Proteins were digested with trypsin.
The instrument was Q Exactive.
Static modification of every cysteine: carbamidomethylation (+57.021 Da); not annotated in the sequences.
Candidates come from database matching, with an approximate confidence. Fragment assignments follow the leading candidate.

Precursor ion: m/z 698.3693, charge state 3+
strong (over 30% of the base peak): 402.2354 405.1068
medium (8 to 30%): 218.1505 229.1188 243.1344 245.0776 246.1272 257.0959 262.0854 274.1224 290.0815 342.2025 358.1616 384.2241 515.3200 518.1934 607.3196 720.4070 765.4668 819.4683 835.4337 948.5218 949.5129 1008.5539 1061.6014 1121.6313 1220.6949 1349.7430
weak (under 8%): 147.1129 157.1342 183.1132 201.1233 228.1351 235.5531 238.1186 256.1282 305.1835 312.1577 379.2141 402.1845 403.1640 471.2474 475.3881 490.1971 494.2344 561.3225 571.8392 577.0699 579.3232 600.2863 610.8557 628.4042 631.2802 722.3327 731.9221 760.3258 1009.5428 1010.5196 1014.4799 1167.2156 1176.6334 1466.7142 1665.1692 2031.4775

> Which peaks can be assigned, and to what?
ion	m/z
y1	147.11
y2-NH3	201.12
y2	218.15
internal-DI	229.12
internal-PSA-H2O	238.12
internal-LE	243.13
internal-ED	245.08
a2	246.13
internal-PSA	256.13
internal-CE-CO	262.09
b2	274.12
internal-CE	290.08
y3	305.18
internal-DIL	342.20
internal-EDI	358.16
y4-H2O	384.22
y4	402.24
b3	403.16
internal-CED	405.11
internal-EDIL	471.25
a4	490.20
internal-LDQH	494.23
y5	515.32
b4	518.19
y10++	561.32
y11++	610.86
y6	628.40
b5	631.28
y13++	731.92
y7	765.47
y9	1008.55
y10	1121.63
y11	1220.69
y12	1349.74

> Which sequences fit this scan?
1) ICEDILEVLDQHLIPSAK (prob. 0.99)

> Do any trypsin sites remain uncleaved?
There are none.

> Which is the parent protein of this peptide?
14-3-3 domain-containing protein (FUG_LOCUS477301, A0A2H3FXZ8, Gibberella zeae), residues 101 to 118.